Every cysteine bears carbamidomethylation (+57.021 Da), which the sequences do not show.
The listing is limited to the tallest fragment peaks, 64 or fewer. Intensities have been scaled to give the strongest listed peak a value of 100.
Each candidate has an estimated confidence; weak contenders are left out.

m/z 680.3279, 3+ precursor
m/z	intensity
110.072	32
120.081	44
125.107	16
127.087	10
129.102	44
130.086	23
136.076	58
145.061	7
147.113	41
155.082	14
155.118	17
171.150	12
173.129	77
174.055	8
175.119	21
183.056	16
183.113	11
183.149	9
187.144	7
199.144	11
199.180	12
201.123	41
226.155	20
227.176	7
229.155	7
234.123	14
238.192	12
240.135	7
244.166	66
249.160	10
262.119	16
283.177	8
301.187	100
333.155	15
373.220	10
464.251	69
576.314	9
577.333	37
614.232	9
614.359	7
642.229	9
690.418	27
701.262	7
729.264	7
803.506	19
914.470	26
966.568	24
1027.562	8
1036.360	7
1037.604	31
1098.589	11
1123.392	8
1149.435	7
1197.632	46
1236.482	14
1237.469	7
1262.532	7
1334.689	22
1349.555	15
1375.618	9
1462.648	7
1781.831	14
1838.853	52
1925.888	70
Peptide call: LSGGGDW(+31.99)HCAYLLLYGPK, probability 85% / anything else, probability 15%
Calculated mass: 2037.9618 Da; Mass error: +0.0 ppm; Share of listed intensity explained: 73%; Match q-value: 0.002
Marked peaks:
110.072	32	Imm-H
120.081	44	?
125.107	16	?
127.087	10	internal-GP-CO
129.102	44	y1-H2O
130.086	23	y1-NH3
136.076	58	Imm-Y
145.061	7	internal-SG
147.113	41	y1
155.082	14	internal-GP
155.118	17	?
171.150	12	?
173.129	77	a2
174.055	8	?
175.119	21	?
183.056	16	?
183.113	11	b2-H2O
183.149	9	?
187.144	7	?
199.144	11	?
199.180	12	internal-LL-CO
201.123	41	b2
226.155	20	y2-H2O
227.176	7	internal-LL
229.155	7	?
234.123	14	?
238.192	12	?
240.135	7	b3-H2O
244.166	66	y2
249.160	10	?
262.119	16	?
283.177	8	y3-H2O
301.187	100	y3
333.155	15	?
373.220	10	?
464.251	69	y4
576.314	9	?
577.333	37	y5
614.232	9	?
614.359	7	?
642.229	9	?
690.418	27	y6
701.262	7	?
729.264	7	?
803.506	19	y7
914.470	26	?
966.568	24	y8
1027.562	8	?
1036.360	7	?
1037.604	31	y9
1098.589	11	?
1123.392	8	?
1149.435	7	?
1197.632	46	y10
1236.482	14	b11
1237.469	7	?
1262.532	7	?
1334.689	22	y11
1349.555	15	b12
1375.618	9	?
1462.648	7	b13
1781.831	14	y15
1838.853	52	y16
1925.888	70	y17

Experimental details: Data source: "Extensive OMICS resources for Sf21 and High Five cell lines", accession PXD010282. Species in the dataset: Spodoptera frugiperda and Trichoplusia ni. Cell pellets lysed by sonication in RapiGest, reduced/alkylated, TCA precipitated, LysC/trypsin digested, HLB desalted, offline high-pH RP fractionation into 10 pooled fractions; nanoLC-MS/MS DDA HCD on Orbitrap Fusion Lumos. The sample: strain: Sf21; material: cells; extract: tryptic peptides, high pH reversed-phase prefractionated; method: MaxQuant Andromeda peak list, HCD FTMS. Cleavage enzyme: trypsin. Processing: isotope clusters collapsed and converted to charge 1; other peaks left as measured.